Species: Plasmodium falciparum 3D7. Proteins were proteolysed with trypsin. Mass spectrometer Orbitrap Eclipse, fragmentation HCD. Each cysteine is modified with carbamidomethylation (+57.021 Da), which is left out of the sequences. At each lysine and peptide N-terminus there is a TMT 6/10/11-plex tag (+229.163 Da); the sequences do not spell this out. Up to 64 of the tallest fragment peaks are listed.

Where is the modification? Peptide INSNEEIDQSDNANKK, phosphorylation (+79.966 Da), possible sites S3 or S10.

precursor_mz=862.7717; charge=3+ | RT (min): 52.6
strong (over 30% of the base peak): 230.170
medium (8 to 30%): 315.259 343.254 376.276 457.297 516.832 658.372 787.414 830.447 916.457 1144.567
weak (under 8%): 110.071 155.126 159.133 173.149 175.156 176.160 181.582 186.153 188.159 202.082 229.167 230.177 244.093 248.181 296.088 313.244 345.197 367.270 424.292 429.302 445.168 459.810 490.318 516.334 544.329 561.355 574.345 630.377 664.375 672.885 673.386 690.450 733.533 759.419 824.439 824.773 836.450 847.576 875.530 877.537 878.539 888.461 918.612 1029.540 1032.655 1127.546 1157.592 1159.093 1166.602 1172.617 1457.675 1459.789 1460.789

The modification lies on S10, hence INSNEEIDQS[Phospho]DNANKK. The ion evidence from b5 at 787.414, b6 at 916.457 and b8 at 1144.567 matches a modified S10 and not a modification on S3.

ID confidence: near certain
Fragment assignments:
- y1, 376.276
- y2, 733.533
- y2++, 367.270
- y3, 847.576
- y3++, 424.292
- y4, 918.612
- y4++, 459.810
- y5, 1032.655
- y5++, 516.832
- y6++, 574.345
- b1, 343.254
- b2, 457.297
- b3, 544.329
- b4, 658.372
- b5, 787.414
- b6, 916.457
- b7, 1029.540
- b8, 1144.567
- y8-H3PO4++, 672.885
- y9-H3PO4, 1459.789
- b8-NH3, 1127.546
- a1, 315.259
- a2, 429.302
- a3, 516.334
- a4, 630.377
- a5, 759.419
- a6, 888.461
- int NS, 202.082
- int NE, 244.093
- int NSNE, 445.168
- intact tag, 230.170
- y8-H3PO4++ isotope, 673.386
- y9-H3PO4 isotope, 1460.789